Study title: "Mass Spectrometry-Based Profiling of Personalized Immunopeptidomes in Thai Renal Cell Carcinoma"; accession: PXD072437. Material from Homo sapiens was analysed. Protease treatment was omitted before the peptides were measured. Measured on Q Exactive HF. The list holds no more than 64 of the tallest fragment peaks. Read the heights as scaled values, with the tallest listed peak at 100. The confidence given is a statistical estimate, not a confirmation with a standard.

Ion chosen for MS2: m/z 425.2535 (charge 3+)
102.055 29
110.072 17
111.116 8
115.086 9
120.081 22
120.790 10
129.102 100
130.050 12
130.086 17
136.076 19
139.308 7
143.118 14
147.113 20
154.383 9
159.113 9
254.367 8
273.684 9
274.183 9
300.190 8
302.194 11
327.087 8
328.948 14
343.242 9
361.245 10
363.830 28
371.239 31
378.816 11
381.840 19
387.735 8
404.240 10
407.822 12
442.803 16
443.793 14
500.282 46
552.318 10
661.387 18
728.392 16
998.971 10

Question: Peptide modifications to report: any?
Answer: No, none to report.

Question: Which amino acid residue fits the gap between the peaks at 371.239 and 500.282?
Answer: Gap of 129.043 observed, consistent with residue mass 129.043 for glutamate (E).

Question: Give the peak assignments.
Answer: y1+ +K = 147.11, y3+ +TI = 361.25, y5++ +GK = 273.68, y6+ +D = 661.39, y7++ +L = 387.74, b3+ +RTI = 371.24, b4+ +E = 500.28, b6+ +LD = 728.39, y1-H2O+ = 129.10, y1-NH3+ = 130.09, a3+ = 343.24, imm E = 102.06

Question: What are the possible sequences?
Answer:
  RTIELDGKTIK, 0.99

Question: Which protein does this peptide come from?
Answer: Ras-related protein Rab-1A (RAB1A, P62820), residues 51 to 61; number of other genes with the same peptide: 1.

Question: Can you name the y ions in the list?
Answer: y1, y3, y5, y6 and y7.